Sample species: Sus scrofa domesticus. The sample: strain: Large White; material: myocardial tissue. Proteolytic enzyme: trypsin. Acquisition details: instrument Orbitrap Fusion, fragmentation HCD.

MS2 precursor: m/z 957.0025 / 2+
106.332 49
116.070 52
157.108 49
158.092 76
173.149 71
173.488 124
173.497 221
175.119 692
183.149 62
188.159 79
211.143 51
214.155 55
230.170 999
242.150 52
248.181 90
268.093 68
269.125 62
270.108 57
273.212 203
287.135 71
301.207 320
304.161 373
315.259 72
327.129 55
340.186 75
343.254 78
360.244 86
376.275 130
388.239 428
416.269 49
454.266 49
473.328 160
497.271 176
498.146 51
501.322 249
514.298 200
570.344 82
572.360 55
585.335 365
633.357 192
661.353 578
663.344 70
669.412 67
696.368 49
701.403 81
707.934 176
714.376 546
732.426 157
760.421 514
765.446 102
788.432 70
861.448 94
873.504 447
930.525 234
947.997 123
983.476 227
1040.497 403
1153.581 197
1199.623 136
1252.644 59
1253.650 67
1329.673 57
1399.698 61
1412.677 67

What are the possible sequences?
[+229.1629]-ASLC[+57.0215]VLGPGDEAPLER
Conf.: secure

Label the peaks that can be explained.
157.108: y1-H2O, 158.092: y1-NH3, 175.119: y1, 183.149: int(PL-CO), 211.143: int(PL), 230.170: tag ion, 270.108: int(PGD), 273.212: a1, 287.135: y2-NH3, 301.207: b1, 304.161: y2, 327.129: int(GPGD), 340.186: int(PLE), 360.244: a2, 388.239: b2, 473.328: a3, 497.271: y4-NH3, 501.322: b3, 514.298: y4, 585.335: y5, 633.357: a4, 661.353: b4, 696.368: y6-H2O, 714.376: y6, 732.426: a5, 760.421: b5, 873.504: b6, 930.525: b7, 947.997: p-H2O++, 983.476: y9, 1040.497: y10, 1153.581: y11, 1199.623: b10, 1252.644: y12, 1253.650: y12 M+1, 1399.698: b12, 1412.677: y13

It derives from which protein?
Dysferlin (A0A8D0WS70), residues 373 to 388; number of other genes with the same peptide: 63.

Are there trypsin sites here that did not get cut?
No site was missed.

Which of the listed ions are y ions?
y1, y2, y4, y5, y6, y9, y10, y11, y12 and y13.